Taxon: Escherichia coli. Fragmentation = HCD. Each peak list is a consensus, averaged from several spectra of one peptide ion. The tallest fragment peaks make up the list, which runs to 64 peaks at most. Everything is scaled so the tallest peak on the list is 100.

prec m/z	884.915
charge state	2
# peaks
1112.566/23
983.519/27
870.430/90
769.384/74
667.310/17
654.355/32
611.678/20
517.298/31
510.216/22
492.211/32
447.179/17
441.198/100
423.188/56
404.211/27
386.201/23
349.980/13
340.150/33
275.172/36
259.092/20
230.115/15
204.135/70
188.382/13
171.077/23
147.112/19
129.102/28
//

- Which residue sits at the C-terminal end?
  Residue: lysine (K).

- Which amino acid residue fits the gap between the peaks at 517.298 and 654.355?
  A residue mass of 137.059, that of histidine (H), matches the observed gap of 137.057.

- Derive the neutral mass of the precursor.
  By the relation M = (m/z − 1.00728) × 2, M is 1767.815 Da.

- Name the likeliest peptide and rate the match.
  Q(pyro)DLTSEEITN(deam)HIEAGK
Match confidence: 0.99

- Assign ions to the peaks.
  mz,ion
129.10,y1-H2O
147.11,y1
204.14,y2
259.09,int EE
275.17,y3
340.15,b3
386.20,y4-H2O
404.21,y4
423.19,b4-H2O
441.20,b4
447.18,int TSEE
510.22,b5-H2O
517.30,y5
654.36,y6
769.38,y7
870.43,y8
983.52,y9
1112.57,y10